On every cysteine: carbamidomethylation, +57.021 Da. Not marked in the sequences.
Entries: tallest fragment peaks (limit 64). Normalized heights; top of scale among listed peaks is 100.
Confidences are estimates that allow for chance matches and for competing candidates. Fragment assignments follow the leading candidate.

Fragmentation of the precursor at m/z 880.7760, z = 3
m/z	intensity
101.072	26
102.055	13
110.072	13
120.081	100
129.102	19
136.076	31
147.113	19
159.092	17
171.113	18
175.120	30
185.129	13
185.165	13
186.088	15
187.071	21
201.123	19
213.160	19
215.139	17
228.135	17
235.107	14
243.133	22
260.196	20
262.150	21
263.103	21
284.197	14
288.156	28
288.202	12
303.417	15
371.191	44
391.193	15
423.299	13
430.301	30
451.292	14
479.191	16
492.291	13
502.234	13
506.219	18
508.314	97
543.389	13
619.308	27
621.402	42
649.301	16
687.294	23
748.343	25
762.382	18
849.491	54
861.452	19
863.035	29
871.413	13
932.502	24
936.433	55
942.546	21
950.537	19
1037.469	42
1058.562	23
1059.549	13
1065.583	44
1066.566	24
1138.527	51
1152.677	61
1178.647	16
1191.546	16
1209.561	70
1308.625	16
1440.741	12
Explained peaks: imm Q 101.07, imm E 102.06, imm F 120.08, internal VA 171.11, y1 175.12, internal AL 185.13, internal LV-CO 185.17, internal AD 187.07, internal TV 201.12, internal LV 213.16, a2 215.14, b2 243.13, y2 262.15, internal LVA 284.20, b3 371.19, y3 391.19, b4 502.23, y4 506.22, y5 619.31, b5 649.30, y6 748.34, b6 762.38, b7 861.45, b8 932.50, y8 936.43, y9 1037.47, y10 1138.53, y11-H2O 1191.55, y11 1209.56, y12 1308.63
Best candidate: LEQMFLVALADTVATTSTELDESR 99%
Modifications: none | Formula: C113H186N28O42S | Theoretical neutral mass: 2639.3000 Da | Error: +2.3 ppm | Explained intensity: 49% | Bonds covered: 18 of 23 | Protein match: DmX-like protein 2 (DMXL2, Q8TDJ6) | Location: 1529-1552 | Organism: Homo sapiens | Residues the ladder does not order: L1-E2, L9-T12, S17-T18

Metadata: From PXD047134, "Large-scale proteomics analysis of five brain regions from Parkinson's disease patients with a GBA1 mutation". Sample species: Homo sapiens. Non-targeted proteomics of post-mortem brain tissue from Parkinson's disease patients with a GBA1 mutation, idiopathic Parkinson's disease patients and matched controls. The study asks how protein levels and pathways differ between these groups across five brain regions. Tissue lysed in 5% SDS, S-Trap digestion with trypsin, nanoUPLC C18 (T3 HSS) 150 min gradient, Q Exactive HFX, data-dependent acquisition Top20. The proteins underwent trypsin digestion. Dissociation method: HCD.